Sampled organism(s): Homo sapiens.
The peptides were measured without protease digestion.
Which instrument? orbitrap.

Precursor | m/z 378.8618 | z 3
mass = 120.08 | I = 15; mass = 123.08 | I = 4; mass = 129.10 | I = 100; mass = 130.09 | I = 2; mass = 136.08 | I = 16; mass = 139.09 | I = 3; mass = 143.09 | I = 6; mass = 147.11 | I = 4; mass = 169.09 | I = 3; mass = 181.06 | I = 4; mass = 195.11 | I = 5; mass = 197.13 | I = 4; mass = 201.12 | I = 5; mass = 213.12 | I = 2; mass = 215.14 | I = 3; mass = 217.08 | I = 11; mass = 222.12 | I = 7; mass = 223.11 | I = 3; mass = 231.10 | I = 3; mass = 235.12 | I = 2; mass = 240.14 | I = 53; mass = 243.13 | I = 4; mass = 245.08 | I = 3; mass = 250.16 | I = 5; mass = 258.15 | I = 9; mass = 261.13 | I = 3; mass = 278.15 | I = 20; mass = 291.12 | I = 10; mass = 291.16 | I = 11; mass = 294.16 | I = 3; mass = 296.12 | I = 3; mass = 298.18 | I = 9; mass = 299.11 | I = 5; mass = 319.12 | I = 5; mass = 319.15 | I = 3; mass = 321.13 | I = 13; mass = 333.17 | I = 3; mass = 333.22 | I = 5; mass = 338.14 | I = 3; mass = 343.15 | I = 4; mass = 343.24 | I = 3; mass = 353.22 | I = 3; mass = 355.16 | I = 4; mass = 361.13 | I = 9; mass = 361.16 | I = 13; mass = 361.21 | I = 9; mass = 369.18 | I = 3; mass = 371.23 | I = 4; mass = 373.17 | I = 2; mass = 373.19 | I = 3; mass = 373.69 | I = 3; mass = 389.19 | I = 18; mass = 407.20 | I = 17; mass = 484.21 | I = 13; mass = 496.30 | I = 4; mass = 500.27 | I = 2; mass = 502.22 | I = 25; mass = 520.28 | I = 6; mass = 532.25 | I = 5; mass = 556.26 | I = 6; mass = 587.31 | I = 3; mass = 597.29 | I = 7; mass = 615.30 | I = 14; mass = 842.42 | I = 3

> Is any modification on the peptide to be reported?
No reportable modification.

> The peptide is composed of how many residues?
It contains 9 residues.

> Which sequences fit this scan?
DEKELIEKM
Confidence in the match: 99%

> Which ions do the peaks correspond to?
217.08 is a2, 245.08 is b2, 261.13 is y2-17, 278.15 is y2, 353.22 is KEL-18 internal, 355.16 is b3-18, 371.23 is KEL internal, 373.17 is b3, 373.19 is prec-17^3, 389.19 is y3-18, 407.20 is y3, 484.21 is b4-18, 500.27 is EKEL internal, 502.22 is b4, 520.28 is y4, 587.31 is a5, 597.29 is b5-18, 615.30 is b5

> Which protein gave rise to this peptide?
ADP-ribosylation factor-like protein 8A (ARL8A, Q96BM9), residues 139 to 147.